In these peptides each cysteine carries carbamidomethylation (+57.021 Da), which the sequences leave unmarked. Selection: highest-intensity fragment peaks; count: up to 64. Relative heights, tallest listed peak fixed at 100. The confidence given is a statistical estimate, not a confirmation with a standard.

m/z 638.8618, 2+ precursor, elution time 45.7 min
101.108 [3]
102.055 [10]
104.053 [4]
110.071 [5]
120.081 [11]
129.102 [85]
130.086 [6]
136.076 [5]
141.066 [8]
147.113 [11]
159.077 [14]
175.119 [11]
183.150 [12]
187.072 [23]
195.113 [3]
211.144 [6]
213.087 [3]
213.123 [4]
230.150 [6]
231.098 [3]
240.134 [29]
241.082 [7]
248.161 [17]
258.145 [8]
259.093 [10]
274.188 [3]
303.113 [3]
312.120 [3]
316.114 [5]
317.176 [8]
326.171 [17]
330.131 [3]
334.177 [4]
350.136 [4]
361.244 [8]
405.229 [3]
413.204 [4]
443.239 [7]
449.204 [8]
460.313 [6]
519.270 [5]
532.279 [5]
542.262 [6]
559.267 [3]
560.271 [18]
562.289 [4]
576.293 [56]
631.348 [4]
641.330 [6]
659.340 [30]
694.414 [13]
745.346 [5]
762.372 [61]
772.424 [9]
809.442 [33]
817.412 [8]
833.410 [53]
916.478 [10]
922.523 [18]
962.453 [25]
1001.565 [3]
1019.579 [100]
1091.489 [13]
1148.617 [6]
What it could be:
1) KEPLDSFVITK 0.99
Modified residues: none
Formula: C59H97N13O18
Theoretical neutral mass: 1275.7075 Da
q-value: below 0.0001
Source protein: Oxaloacetate decarboxylase gamma chain (FUT82_03430, A0A0B7GS40)
Order not shown by the fragments: S6-F7
Identified fragments:
101.108	a1
102.055	imm(E)
120.081	imm(F)
129.102	y1-H2O
130.086	y1-NH3
147.113	y1
230.150	a2
240.134	b2-H2O
248.161	y2
258.145	b2
326.171	int PLD
334.177	int SFV
350.136	int DSF
361.244	y3
405.229	y7++
413.204	int PLDS
449.204	int DSFV
460.313	y4
560.271	int PLDSF
659.340	int PLDSFV
694.414	y6
809.442	y7
817.412	b7
916.478	b8
922.523	y8
1001.565	y9-H2O
1019.579	y9
1148.617	y10
Another precursor seems to contribute: GEEEAWGNMVR (2+, m/z 639.28): y1 175.119, b2 187.072, y2 274.188, b3 316.114, y4 519.270, y5 576.293, y6 762.372, y7 833.410, y8 962.453, y9 1091.489

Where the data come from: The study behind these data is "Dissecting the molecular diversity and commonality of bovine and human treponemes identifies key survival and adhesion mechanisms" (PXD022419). Sample conditions: organism: Treponema phagedenis; material: cell pellet. Enzymatic digestion was performed using trypsin. Run on Q Exactive.